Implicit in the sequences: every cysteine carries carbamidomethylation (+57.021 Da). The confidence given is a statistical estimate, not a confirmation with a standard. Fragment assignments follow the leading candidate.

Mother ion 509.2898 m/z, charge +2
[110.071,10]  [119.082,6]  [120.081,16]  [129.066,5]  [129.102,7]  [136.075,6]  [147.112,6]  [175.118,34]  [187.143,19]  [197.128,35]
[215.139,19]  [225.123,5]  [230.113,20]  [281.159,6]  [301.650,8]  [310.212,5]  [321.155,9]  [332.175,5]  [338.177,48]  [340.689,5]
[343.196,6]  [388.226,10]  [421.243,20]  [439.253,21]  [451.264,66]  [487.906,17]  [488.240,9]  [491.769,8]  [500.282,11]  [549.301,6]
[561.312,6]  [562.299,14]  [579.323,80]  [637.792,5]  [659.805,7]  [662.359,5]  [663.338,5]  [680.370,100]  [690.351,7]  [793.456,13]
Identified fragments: {"136.075": "imm. Y", "175.118": "y(1)", "187.143": "internal LT-CO", "197.128": "a(2)", "215.139": "internal LT", "225.123": "b(2)", "230.113": "internal TQ", "310.212": "a(3)", "321.155": "y(2)-NH3", "332.175": "y(5)-NH3++", "338.177": "y(2)", "340.689": "y(5)++", "343.196": "internal LTQ", "388.226": "y(6)-H2O++", "421.243": "b(4)-H2O", "439.253": "b(4)", "451.264": "y(3)", "500.282": "prec-H2O++", "549.301": "b(5)-H2O", "561.312": "y(4)-H2O", "562.299": "y(4)-NH3", "579.323": "y(4)", "662.359": "y(5)-H2O", "663.338": "y(5)-NH3", "680.370": "y(5)", "793.456": "y(6)"}
Best hit: (-17.03)-QILTQIYR (very high)
Calculated mass: 1016.5655 Da
Precursor error: -0.4 ppm
Cleavages seen: 6 of 7
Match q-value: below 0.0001

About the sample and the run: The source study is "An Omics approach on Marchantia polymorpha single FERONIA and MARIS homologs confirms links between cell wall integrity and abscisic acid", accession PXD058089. The sample material stems from Marchantia polymorpha. Recorded for this sample: run type: fraction series; material: thallus with rhizoids; pooled conditions: Tak-1, Tak-2, Mpfer-1, Mpmri-1; extract: strong cation exchange fractionation; fraction: SCX fraction 8. Proteolysis: trypsin. Acquisition details: instrument Q Exactive Plus, fragmentation HCD.